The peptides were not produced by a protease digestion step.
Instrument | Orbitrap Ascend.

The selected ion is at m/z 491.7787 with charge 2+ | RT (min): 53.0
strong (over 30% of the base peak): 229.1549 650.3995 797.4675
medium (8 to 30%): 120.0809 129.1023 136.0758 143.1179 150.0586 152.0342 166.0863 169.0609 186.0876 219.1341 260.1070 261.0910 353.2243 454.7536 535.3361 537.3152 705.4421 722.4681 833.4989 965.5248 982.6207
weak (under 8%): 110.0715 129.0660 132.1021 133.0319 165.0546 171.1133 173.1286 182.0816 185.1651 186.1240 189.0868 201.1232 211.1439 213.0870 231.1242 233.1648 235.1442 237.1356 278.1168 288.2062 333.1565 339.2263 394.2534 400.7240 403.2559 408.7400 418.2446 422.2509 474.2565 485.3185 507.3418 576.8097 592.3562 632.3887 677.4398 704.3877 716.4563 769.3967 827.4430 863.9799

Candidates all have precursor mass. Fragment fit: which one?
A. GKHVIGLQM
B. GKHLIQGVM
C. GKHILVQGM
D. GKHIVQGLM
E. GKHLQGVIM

Select A (GKHVIGLQM). The number of matched b and y ions is 9 for A, 3 for B, 3 for C, 4 for D and 3 for E.

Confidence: 99%
Peaks accounted for: 705.4421 [b7] | 833.4989 [b8] | 261.0910 [y2-NH3] | 535.3361 [b5] | 260.1070 [y2-H2O] | 150.0586 [y1] | 454.7536 [y8-NH3²⁺] | 353.2243 [b7²⁺] | 592.3562 [b6] | 278.1168 [y2] | 422.2509 [b4] | 186.1240 [b2] | 507.3418 [a5] | 110.0715 [immonium H] | 408.7400 [b8-NH3²⁺] | 394.2534 [a4]